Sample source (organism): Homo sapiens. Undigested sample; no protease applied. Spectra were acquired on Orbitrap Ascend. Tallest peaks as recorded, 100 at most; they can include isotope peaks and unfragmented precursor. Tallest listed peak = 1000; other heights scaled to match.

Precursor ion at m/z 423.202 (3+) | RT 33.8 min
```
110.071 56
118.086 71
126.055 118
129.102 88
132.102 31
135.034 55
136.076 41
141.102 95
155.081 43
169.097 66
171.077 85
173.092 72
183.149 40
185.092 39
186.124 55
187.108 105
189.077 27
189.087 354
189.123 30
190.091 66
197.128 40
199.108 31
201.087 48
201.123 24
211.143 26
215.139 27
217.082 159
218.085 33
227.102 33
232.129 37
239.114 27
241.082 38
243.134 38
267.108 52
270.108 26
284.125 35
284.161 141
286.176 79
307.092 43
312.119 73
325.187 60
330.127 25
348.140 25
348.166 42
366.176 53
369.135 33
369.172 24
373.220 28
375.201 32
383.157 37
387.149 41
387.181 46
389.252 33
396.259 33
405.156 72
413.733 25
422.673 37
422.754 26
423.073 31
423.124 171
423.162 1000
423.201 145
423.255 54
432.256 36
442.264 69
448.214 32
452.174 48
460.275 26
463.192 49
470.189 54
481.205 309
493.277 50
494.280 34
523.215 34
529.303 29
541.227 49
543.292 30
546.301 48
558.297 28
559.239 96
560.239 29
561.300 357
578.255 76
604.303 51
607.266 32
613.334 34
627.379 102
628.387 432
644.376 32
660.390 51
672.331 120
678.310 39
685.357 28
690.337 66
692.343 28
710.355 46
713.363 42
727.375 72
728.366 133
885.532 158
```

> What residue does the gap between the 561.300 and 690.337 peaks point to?
The two peaks differ by 129.037; this matches glutamate (E), residue mass 129.043.

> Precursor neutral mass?
1266.584 Da [(m/z − 1.00728) × 3].

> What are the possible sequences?
HEVDPEGDRTI
Confidence: very high
Other contenders: -

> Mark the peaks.
110.071: immonium H; 132.102: y1; 186.124: y3-H2O++; 215.139: y2-H2O; 239.114: a2; 267.108: b2; 284.125: internal-PEG; 348.166: b3-H2O; 366.176: b3; 389.252: y3; 423.201: prec+++; 463.192: b4-H2O; 481.205: b4; 543.292: y5-H2O; 561.300: y5; 578.255: b5; 672.331: y6-H2O; 690.337: y6

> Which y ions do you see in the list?
y1, y3, y5 and y6.